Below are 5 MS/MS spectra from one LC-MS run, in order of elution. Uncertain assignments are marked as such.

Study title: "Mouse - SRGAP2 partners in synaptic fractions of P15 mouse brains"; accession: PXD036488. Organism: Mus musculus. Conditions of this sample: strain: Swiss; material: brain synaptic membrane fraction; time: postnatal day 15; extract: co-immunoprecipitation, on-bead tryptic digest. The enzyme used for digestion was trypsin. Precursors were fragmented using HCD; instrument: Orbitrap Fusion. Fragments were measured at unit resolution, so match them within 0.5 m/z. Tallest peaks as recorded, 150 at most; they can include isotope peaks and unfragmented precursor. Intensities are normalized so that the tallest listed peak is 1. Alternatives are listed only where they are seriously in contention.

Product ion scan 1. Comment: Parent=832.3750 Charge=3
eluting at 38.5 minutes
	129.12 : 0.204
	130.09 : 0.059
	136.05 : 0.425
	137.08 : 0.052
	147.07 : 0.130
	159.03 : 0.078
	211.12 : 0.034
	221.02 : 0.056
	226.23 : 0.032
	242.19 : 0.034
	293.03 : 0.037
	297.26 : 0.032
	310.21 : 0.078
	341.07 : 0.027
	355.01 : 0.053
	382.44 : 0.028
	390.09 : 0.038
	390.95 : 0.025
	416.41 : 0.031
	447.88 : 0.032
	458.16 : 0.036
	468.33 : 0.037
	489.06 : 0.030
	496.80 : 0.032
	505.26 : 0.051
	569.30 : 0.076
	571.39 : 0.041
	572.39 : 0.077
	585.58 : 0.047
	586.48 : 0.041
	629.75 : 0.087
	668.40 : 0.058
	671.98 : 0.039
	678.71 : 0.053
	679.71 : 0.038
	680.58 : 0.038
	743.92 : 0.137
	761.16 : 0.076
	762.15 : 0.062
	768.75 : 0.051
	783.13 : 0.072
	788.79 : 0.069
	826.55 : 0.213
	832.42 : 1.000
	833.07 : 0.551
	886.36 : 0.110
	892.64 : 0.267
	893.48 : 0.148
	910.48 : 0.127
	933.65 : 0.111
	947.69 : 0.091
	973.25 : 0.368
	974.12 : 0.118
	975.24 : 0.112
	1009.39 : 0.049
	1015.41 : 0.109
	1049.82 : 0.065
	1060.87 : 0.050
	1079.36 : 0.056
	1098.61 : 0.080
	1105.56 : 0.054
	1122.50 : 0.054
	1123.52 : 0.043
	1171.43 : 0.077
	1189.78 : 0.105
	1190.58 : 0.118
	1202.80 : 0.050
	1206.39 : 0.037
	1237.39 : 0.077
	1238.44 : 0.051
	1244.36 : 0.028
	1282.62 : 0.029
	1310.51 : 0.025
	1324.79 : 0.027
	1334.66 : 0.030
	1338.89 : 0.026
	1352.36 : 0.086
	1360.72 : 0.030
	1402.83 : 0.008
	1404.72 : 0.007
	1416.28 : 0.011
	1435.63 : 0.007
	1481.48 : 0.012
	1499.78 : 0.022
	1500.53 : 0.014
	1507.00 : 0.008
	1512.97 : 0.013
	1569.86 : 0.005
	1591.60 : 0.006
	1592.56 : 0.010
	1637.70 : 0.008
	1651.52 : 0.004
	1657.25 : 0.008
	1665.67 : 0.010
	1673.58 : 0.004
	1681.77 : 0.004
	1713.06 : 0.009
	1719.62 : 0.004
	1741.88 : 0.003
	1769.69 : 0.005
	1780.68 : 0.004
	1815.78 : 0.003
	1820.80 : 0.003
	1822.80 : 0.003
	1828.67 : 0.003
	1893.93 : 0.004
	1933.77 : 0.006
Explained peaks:
y1 +K 147.07
y2 +Y 310.21
y5 +TSA 569.30
y8 +AFV 886.36
y9 +E 1015.41
y10++ +K 572.39
y11++ +D 629.75
y16 1820.80
y19++ +EME 1105.56
b9 1122.50
b10 +D 1237.39
b11 +D 1352.36
y1-H2O 129.12
y2-NH3 293.03
b13-NH3 1592.56
p-H2O+++ 826.55
Y immonium 136.05
b9 iso1 1123.52
b10 iso1 1238.44
Ranked matches: {"EREMENGEFDDKEAFVTSAYK": "99%"}
Modifications: none
Protein: Nuclear speckle splicing regulatory protein 1 (Nsrp1, Q5NCR9)

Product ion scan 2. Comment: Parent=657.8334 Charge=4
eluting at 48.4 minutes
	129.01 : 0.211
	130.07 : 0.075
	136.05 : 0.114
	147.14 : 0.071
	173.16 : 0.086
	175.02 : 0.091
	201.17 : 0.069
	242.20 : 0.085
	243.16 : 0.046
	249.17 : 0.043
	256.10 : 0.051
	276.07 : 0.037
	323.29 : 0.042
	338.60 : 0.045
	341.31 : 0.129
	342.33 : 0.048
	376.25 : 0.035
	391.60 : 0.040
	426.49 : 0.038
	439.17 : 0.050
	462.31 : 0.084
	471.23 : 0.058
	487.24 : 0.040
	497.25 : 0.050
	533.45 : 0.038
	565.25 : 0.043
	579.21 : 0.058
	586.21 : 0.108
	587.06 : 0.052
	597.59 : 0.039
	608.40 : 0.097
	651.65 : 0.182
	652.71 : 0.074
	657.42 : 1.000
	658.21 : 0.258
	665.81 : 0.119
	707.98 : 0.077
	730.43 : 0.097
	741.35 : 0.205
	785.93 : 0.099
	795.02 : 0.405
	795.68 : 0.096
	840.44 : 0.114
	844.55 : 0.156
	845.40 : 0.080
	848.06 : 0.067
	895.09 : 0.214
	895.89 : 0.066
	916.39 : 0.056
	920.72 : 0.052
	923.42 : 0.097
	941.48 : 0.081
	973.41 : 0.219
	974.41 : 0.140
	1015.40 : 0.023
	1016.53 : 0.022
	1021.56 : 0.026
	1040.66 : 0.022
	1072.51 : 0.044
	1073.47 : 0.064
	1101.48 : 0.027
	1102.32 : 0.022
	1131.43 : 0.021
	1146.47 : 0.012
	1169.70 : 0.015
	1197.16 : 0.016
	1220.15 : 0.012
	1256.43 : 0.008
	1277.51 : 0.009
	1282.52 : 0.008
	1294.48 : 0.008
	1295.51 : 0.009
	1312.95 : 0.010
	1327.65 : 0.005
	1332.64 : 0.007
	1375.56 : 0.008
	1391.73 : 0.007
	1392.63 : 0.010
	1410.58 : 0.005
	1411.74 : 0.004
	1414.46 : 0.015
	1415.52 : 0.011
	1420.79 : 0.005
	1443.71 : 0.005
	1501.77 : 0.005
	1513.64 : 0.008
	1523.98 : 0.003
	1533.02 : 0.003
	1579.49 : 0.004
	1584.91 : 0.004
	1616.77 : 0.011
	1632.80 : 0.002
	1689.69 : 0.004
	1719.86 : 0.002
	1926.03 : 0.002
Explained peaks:
y1 +R 175.02
y10++ 608.40
y11++ +D 665.81
y12++ +E 730.43
y12+++ 487.24
y13++ +E 795.02
y14++ +V 844.55
y15++ +T 895.09
b4 497.25
b4++ 249.17
b6 +DE 741.35
b7 +V 840.44
b8 +T 941.48
b8++ 471.23
b9 +V 1040.66
b10 +E 1169.70
y13-H2O++ 785.93
b8-H2O 923.42
Y immonium 136.05
Ranked matches: {"NRILDEVTVEEDSYLAHPTRDR": "99%"}
Modifications: none
Protein: Pleckstrin homology domain-containing family O member 1 (Plekho1, Q9JIY0)

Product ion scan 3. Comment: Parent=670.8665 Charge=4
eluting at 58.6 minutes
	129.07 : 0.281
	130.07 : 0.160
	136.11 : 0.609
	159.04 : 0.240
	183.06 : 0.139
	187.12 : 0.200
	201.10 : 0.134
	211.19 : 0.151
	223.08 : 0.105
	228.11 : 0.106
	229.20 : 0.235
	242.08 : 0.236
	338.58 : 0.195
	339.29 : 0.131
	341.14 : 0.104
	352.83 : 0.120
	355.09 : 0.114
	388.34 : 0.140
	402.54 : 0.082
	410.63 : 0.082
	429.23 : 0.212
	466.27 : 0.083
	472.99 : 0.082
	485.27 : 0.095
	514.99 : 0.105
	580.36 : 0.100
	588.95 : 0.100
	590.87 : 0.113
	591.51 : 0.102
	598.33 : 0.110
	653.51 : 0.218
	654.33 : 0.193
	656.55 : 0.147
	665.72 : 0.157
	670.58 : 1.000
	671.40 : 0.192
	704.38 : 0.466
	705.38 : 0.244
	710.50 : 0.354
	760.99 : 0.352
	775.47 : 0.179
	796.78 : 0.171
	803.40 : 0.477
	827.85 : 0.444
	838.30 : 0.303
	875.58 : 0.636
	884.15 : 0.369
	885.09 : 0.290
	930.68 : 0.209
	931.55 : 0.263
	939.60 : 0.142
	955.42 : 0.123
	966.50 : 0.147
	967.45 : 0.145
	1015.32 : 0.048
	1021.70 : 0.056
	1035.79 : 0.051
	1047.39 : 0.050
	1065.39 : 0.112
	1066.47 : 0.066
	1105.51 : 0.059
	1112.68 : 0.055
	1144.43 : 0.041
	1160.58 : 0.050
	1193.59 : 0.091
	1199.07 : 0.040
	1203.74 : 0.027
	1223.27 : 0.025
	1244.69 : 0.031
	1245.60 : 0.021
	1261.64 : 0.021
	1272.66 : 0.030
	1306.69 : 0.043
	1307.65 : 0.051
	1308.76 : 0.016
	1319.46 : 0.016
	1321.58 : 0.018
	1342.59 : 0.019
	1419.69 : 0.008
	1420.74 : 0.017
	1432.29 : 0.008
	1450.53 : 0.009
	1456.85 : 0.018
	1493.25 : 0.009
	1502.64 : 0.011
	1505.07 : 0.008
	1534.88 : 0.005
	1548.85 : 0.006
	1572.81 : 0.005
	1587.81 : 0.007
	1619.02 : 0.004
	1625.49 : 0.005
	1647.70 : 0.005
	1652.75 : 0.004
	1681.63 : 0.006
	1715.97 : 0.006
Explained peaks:
y9 838.30
y10 +K 966.50
y12 +QV 1193.59
y13 +L 1306.69
y14 +L 1419.69
y14++ 710.50
y15++ +T 760.99
y17++ +ND 875.58
y18++ +Q 939.60
b5 591.51
b6 +L 704.38
b6++ 352.83
b7 +V 803.40
b7++ 402.54
b8 +Q 931.55
b8++ 466.27
b10 +ND 1160.58
b11 +T 1261.64
b23+++ 796.78
y1-H2O 129.07
y11-H2O 1047.39
b11-NH3 1244.69
a2 223.08
a7 775.47
y11 or b20++ 1065.39
Y immonium 136.11
b6 iso1 705.38
b11-NH3 iso1 1245.60
Ranked matches: {"YSIRALVQNDTLLQVKGTGANGSFK": "99%"}
Modifications: none
Protein: H1.10 linker histone (H1f10, A0A991ENW0)

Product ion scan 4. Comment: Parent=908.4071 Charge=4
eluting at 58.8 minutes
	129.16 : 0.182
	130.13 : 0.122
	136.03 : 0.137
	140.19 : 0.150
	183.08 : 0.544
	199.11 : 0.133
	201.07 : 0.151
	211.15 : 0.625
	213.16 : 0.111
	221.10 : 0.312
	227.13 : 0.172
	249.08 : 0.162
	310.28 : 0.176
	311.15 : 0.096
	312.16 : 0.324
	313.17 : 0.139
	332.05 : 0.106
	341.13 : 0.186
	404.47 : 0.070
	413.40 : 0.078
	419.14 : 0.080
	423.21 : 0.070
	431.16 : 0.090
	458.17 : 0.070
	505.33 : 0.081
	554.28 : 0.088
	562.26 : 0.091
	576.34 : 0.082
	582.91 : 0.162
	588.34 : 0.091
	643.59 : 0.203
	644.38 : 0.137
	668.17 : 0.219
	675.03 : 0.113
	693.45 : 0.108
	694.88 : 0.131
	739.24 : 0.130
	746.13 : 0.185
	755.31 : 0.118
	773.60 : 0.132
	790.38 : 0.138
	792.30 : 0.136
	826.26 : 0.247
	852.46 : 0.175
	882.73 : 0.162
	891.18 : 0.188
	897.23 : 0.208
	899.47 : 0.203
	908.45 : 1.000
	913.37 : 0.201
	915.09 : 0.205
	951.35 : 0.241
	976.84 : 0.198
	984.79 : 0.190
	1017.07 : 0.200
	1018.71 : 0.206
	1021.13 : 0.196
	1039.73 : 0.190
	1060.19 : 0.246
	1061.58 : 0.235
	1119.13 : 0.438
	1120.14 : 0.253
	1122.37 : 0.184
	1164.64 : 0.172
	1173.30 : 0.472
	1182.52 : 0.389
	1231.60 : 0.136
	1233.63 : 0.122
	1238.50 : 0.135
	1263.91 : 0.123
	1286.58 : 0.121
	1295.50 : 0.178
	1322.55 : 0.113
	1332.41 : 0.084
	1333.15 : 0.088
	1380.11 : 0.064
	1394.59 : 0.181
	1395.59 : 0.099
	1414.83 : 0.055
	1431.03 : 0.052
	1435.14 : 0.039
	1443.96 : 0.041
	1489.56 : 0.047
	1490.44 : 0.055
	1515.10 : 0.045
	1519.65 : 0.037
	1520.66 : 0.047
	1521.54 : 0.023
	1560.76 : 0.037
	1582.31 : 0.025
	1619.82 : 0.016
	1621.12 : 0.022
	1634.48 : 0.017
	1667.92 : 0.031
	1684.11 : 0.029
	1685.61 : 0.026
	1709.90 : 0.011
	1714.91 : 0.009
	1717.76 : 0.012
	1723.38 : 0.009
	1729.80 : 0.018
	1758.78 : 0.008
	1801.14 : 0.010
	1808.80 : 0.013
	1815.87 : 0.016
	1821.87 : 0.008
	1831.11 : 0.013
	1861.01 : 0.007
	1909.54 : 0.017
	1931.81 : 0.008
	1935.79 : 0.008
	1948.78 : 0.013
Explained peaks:
y6 739.24
y7 +S 826.26
y8 +S 913.37
y9 +F 1060.19
y11 +PE 1286.58
y17++ 976.84
y20++ +PST 1119.13
b8++ 419.14
b12 1182.52
b13 +I 1295.50
b14 +V 1394.59
b16++ +PS 790.38
b23++ 1173.30
y1-H2O 129.16
b2-NH3 199.11
b16-H2O 1560.76
b14 iso1 1395.59
Ranked matches: {"KSDGVFSDTSSAIVPSTHMPDANPEFSSGEMQM[Oxidation]K": "55%", "KSDGVFSDTSSAIVPSTHMPDANPEFSSGEM[Oxidation]QMK": "35%"}
Same sequence; the site is what is uncertain.
Protein: Rab11 family-interacting protein 2 (Rab11fip2, G3XA57)

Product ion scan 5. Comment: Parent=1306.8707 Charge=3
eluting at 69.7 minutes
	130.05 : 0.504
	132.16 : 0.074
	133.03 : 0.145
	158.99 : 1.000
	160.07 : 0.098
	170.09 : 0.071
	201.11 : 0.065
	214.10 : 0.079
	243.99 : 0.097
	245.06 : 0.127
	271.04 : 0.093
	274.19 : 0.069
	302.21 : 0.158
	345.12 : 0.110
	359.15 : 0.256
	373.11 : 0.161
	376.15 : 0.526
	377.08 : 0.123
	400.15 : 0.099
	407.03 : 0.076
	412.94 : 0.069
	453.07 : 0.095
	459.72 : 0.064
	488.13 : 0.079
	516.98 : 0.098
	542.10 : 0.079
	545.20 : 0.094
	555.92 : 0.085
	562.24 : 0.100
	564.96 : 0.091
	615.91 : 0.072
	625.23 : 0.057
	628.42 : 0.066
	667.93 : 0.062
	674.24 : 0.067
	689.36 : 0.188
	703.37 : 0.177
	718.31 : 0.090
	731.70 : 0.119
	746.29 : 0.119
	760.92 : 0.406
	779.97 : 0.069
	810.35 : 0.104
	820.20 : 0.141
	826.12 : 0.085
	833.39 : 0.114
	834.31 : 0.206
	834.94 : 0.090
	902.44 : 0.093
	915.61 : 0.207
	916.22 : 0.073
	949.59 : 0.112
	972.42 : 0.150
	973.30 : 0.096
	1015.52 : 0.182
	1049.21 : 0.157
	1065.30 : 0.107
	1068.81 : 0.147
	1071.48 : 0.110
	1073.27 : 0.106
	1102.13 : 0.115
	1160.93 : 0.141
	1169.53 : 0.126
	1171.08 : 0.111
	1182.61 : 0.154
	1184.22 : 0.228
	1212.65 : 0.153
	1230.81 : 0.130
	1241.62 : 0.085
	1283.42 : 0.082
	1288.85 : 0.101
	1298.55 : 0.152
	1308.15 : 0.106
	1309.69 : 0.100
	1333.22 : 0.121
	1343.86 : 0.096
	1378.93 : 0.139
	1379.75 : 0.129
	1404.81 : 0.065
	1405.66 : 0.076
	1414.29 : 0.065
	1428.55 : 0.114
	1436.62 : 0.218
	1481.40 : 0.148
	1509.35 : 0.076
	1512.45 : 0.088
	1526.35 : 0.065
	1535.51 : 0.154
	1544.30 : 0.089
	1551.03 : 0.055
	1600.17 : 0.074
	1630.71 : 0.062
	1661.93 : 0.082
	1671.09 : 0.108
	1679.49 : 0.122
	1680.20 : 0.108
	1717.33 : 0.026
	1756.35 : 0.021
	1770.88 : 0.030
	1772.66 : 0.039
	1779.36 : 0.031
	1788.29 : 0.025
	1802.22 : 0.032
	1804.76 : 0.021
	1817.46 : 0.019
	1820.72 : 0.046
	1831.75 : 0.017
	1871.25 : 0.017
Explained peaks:
y1 +N 133.03
y3 +WG 376.15
y4 +W 562.24
y7 +GVD 833.39
y35++ 1802.22
b4++ 130.05
b6 +GH 453.07
b10 810.35
b13 +GFG 1071.48
b14++ +G 564.96
b17 +GGY 1405.66
b17++ 703.37
b20++ +GGF 834.31
b21++ +Y 915.61
b22++ +N 972.42
b24++ +SD 1073.27
b25++ +G 1102.13
b30++ 1378.93
b36++ 1679.49
y3-NH3 359.15
y4-NH3 545.20
W immonium 158.99
y3 iso1 377.08
Ranked matches: {"SGGGGHGGSRGFGGGGYGGFYNSDGYGGNYNSQGVDWWGN": "90%"}
Modifications: none
Protein: ATP-dependent RNA helicase DDX3X (Ddx3x, Q62167)